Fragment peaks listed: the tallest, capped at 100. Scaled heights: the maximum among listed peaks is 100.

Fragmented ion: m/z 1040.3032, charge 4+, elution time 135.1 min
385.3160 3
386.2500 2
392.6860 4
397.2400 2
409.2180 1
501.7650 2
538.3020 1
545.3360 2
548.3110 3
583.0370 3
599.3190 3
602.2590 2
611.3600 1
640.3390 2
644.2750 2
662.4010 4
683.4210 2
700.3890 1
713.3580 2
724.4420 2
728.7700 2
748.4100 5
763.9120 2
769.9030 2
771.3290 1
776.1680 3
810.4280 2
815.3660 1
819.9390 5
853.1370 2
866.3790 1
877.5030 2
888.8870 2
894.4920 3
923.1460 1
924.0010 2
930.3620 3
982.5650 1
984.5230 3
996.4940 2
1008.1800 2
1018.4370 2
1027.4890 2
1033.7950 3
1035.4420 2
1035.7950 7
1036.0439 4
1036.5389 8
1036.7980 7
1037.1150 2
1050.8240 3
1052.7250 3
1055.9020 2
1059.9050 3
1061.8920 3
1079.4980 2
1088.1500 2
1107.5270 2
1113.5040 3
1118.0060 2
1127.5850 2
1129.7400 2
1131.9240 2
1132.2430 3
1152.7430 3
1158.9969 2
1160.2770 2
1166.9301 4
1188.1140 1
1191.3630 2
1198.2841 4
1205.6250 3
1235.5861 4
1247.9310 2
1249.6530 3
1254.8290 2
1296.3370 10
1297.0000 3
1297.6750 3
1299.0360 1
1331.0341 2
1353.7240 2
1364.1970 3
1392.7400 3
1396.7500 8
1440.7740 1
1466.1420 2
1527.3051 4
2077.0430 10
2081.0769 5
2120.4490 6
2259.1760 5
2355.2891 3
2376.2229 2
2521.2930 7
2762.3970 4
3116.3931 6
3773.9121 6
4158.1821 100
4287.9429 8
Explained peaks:
y4: 548.3110
y11(2+): 640.3390
b7: 683.4210
b17-H2O(2+): 810.4280
b10: 982.5650
y27(3+): 1008.1800
parent-H2O(4+): 1035.7950
parent-NH3(4+): 1036.0439
y18-NH3(2+): 1036.5389
b37(3+): 1296.3370
y12: 1392.7400
b14: 1396.7500
b30(2+): 1527.3051
y20: 2259.1760
y22: 2521.2930
y25: 2762.3970
b36: 3773.9121
parent: 4158.1821
Best match: TGKPLSVELGPGIM[+15.9949]GAIFDGIQRPLSDISSQTQSIYIPR
How sure: good
Not ruled out: none close
Molecular formula: C184H301N49O58S; Mass error: +0.1 ppm; Source protein: V-type proton ATPase catalytic subunit A (ATP6V1A, P38606); Residues: 82-120; Species: Homo sapiens; Stretches of unproven order: T1-V7, E8-G10, P11-G12, I13-M14, G15-I17, F18-D19, G20-D27, Q31-I35, P38-R39

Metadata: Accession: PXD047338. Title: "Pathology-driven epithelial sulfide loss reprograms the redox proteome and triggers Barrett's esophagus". Species of origin: Homo sapiens. Sample conditions: material: esophageal biopsy. The proteins had been digested by trypsin. Instrument of acquisition: timsTOF Pro 2.